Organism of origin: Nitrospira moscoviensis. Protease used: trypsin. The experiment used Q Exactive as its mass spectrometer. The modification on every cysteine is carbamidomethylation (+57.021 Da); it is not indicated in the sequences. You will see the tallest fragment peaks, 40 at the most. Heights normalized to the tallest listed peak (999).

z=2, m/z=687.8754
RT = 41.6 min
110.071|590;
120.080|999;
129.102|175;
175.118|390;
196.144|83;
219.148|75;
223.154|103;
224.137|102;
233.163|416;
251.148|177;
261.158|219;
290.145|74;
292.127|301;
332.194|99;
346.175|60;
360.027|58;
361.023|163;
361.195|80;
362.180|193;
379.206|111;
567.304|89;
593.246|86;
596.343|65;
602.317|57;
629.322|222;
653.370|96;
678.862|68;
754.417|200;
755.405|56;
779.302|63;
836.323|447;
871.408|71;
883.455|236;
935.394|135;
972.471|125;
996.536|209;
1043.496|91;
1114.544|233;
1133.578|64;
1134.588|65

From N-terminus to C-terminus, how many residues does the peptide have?
Its length is 12 residues.

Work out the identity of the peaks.
110.071 is imm(H) | 175.118 is y1 | 224.137 is b2-H2O | 361.195 is b3-H2O | 362.180 is b3-NH3 | 379.206 is b3 | 567.304 is y10(2+) | 596.343 is y5 | 653.370 is y6 | 678.862 is parent-H2O(2+) | 754.417 is y7 | 883.455 is y8 | 996.536 is y9

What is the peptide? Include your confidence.
QLHLETGPPNLR
ID confidence: 0.99
Likely also present: SGFFVGGESCNGR, charge 2, m/z 687.29; its peaks: 292.127 is b3 | 593.246 is y5 | 779.302 is y7 | 836.323 is y8 | 935.394 is y9